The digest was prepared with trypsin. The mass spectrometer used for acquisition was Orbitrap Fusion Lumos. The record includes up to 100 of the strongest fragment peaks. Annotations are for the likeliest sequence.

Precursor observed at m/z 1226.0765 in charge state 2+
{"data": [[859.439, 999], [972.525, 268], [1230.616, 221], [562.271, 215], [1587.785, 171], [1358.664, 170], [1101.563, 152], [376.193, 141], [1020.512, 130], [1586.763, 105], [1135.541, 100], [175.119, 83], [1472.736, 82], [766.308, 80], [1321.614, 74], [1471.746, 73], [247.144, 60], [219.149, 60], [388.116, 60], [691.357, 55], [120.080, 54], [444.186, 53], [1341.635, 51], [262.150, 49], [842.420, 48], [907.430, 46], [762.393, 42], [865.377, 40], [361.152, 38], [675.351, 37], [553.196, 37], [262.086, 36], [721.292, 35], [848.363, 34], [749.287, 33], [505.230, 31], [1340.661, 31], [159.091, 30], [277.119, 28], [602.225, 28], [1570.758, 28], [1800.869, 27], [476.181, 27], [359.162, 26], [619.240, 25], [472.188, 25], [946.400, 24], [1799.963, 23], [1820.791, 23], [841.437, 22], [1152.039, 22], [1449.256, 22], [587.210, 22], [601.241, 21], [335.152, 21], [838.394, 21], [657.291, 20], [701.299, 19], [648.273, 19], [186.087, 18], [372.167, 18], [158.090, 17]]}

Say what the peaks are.
y7 at 859.439, y8 at 972.525, y10 at 1230.616, y4 at 562.271, y11 at 1358.664, y9 at 1101.563, b3 at 376.193, y13 at 1586.763, y1 at 175.119, b6 at 766.308, y12 at 1471.746, b2 at 247.144, a2 at 219.149, imm. F at 120.080, y11-NH3 at 1341.635, y2 at 262.150, y7-NH3 at 842.420, y6 at 762.393, b7 at 865.377, int. M[+15.9949]NV at 361.152, y5 at 675.351, int. FEEM[+15.9949] at 553.196, int. M[+15.9949]N at 262.086, b7-NH3 at 848.363, b6-NH3 at 749.287, b4 at 505.230, y11-H2O at 1340.661, imm. W at 159.091, int. FE at 277.119, int. M[+15.9949]NVD at 476.181, y3-NH3 at 359.162, y7-H2O at 841.437, y1-NH3 at 158.090

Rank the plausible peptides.
* VFEEM[+15.9949]NVDLQEELPSLWNSR: 99%